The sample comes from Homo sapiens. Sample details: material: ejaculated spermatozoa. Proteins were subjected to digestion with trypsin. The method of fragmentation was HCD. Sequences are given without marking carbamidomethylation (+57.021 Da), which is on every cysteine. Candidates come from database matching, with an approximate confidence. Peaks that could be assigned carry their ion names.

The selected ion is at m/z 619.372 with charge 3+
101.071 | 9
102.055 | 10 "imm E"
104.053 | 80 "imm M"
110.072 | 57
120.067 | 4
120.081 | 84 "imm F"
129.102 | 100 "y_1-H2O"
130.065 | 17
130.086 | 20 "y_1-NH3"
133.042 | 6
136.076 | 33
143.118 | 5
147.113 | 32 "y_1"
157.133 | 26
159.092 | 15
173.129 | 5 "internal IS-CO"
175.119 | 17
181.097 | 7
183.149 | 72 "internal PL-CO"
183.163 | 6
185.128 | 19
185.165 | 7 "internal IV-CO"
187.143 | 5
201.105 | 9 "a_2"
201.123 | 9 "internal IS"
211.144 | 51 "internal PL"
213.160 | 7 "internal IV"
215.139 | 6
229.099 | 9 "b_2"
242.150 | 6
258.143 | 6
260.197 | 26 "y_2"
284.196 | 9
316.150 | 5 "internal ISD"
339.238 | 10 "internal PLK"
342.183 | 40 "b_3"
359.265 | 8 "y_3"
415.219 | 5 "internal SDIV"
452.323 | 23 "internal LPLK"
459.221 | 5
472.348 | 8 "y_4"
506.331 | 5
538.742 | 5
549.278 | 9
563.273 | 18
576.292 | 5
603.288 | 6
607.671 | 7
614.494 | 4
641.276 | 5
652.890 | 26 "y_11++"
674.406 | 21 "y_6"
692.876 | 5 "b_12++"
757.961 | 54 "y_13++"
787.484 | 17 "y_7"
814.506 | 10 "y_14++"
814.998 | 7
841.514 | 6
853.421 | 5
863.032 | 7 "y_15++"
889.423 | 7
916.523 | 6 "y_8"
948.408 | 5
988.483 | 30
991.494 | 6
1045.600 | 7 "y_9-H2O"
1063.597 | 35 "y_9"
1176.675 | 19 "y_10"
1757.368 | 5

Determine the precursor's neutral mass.
Result 1855.094 Da; calc: (m/z − 1.00728) × 3.

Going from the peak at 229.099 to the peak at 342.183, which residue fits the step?
Here the gap is 113.084, a match for leucine or isoleucine (L/I) with its residue mass of 113.084.

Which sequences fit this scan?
{"MPLPLKLFEISDIVIK": 0.99}

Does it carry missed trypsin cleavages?
Cleavage was missed after K6, for a total of 1.